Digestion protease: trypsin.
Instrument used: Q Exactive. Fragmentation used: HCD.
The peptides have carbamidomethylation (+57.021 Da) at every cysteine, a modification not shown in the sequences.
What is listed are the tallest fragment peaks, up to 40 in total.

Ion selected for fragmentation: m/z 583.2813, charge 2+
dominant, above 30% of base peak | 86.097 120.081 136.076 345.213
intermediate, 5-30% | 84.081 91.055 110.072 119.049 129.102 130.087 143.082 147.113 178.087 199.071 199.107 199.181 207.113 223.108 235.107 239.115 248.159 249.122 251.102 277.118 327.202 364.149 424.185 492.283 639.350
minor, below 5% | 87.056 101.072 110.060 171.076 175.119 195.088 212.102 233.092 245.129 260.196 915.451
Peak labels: 136.076 (immonium Y), 345.213 (y3), 120.081 (immonium F), 223.108 (a2), 147.113 (y1), 277.118 (internal-FE), 492.283 (y4), 130.087 (y1-NH3), 129.102 (y1-H2O), 84.081 (immonium K-NH3), 249.122 (internal-FE-CO), 364.149 (internal-SFE), 207.113 (internal-SF-CO), 199.107 (internal-PT), 327.202 (y3-H2O), 248.159 (y2), 424.185 (internal-FEF), 251.102 (b2), 235.107 (internal-SF), 639.350 (y5), 245.129 (internal-FP), 233.092 (b2-H2O)
Possible sequences:
1. YSFEFFPTK (firm)
Mods: none
Chemical formula: C59H76N10O15
Monoisotopic mass: 1164.5492 Da
Precursor mass error: -1.0 ppm
Share of listed intensity explained: 63%
Bond coverage: 6 of 8
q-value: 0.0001
Measured neutral mass: 1164.548 Da
Stretches of unproven order: Y1-S2, F3-E4